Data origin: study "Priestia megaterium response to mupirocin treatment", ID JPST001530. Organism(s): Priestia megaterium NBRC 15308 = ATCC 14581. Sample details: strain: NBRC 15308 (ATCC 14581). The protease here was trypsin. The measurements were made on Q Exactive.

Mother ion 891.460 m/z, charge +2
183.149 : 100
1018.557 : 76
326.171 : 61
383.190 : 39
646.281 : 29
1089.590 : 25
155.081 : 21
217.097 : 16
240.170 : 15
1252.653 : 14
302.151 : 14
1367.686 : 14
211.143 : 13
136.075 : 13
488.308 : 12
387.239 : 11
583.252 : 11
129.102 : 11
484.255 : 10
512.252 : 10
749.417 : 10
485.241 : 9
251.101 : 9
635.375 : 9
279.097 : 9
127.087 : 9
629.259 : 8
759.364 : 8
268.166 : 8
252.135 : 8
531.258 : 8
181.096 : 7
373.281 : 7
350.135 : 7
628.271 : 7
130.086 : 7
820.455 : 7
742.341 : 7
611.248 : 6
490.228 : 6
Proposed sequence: FGPIDYAPTANFDLLK, 99%
Modified residues: none
Elemental formula: C85H124N18O24
Calculated mass: 1780.9036 Da
Bonds covered: 10 of 15
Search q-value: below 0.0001
Measured neutral mass: 1780.905 Da
Interpreted peaks:
mz,ion
1018.557,y9
326.171,PID internal
383.190,GPID internal
646.281,PTANFD internal
1089.590,y10
1252.653,y11
302.151,b3
1367.686,y12
136.075,Imm-Y
488.308,y4
129.102,y1-18
512.252,b5-18
749.417,y6
635.375,y5
268.166,GPI internal
531.258,PTANF internal
373.281,y3
350.135,DYA internal
130.086,y1-17
820.455,y7
490.228,NFDL internal